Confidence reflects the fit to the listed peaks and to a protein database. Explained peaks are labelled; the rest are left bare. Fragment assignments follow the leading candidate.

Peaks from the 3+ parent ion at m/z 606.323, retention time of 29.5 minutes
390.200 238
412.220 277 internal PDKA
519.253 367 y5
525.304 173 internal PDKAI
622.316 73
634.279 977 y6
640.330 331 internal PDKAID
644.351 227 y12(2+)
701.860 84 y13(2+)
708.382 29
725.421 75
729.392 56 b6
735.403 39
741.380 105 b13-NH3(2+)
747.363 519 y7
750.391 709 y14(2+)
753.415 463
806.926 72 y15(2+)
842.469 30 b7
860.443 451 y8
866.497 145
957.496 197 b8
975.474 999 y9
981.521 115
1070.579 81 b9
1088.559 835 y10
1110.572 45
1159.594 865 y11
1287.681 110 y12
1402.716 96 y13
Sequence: [+57.0215]-FLPDKAIDLIDEAGSR (fairly high, 85%)
PTMs: carbamidomethylation on the N-terminus
Molecular formula: C80H129N21O27
Explained intensity: 86%
Precursor neutral mass: 1815.947 Da

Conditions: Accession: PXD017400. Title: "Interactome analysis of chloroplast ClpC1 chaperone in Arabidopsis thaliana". The sample was obtained from Arabidopsis thaliana. Experimental condition: material: rosette leaf, StrepTactin affinity eluate. Cleavage enzyme: trypsin. MS instrument: Q Exactive.